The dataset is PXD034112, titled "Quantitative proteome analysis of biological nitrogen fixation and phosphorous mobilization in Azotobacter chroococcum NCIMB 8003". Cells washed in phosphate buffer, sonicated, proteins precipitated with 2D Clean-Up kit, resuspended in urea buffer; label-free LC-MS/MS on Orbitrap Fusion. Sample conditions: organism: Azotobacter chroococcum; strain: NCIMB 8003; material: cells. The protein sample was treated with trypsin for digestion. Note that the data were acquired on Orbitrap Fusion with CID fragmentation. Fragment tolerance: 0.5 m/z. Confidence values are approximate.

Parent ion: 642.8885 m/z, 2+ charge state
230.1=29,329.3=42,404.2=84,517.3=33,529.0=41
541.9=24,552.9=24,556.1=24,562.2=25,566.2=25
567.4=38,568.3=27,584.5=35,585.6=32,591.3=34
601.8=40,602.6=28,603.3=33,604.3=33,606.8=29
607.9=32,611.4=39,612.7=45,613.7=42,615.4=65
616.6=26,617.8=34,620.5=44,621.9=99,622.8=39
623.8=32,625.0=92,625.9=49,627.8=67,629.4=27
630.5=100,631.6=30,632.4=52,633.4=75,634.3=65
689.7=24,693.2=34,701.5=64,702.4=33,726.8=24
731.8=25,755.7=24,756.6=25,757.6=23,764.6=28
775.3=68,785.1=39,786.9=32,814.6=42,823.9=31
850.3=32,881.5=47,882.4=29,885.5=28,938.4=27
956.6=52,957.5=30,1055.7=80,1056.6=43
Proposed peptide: TQVAALAILGAEK
Match confidence: 99%
Chemical formula: C57H101N15O18
Monoisotopic mass: 1283.7449 Da
Share of listed intensity explained: 29%
Observed mass: 1283.762 Da
Residues the ladder does not order: T1-Q2, G10-K13
Peak identities: 230.1: b2, 329.3: b3, 404.2: y4, 517.3: y5, 630.5: y6, 631.6: y6 13C, 701.5: y7, 702.4: y7 13C, 814.6: y8, 881.5: b9, 882.4: b9 13C, 885.5: y9, 956.6: y10, 957.5: y10 13C, 1055.7: y11, 1056.6: y11 13C